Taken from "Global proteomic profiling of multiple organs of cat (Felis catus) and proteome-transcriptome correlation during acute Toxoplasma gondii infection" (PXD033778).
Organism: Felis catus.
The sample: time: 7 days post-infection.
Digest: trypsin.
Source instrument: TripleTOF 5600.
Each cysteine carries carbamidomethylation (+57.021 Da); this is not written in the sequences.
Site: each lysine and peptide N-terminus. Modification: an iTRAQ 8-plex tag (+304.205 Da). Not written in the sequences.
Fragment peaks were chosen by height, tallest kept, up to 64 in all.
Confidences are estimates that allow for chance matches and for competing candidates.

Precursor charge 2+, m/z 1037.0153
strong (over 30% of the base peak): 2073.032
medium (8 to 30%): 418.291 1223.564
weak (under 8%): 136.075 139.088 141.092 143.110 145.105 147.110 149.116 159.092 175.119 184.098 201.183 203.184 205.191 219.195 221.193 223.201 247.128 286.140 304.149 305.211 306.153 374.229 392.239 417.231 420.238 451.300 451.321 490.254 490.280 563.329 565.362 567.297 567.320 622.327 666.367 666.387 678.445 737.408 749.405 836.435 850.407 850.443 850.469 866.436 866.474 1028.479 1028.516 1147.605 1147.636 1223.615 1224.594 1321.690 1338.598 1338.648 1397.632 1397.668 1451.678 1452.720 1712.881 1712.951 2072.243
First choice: STELDSNWSWFQLR (prob. 99%)
Modified residues: only the fixed ones
Formula: C87[13C]7H137N24[15N]O28
Share of listed intensity explained: 47%
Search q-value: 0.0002
From protein: ADP-ribosylation factor GTPase-activating protein 3 (ARFGAP3, A0ABI7Y6S8)
Residues: 64-77
Species: Felis catus
Order not fixed by the main ion series: T2-E3, S6-W8, F11-L13
Fragment annotation: 175.119 -> y1 | 563.329 -> y4 | 749.405 -> y5 | 836.435 -> y6 | 1223.615 -> y9 | 1338.598 -> y10 | 1451.678 -> y11 | 392.239 -> b1 | 622.327 -> b3 | 850.443 -> b5 | 1028.516 -> p-NH3++ | 2073.032 -> p | 159.092 -> imm. W | 305.211 -> cleaved tag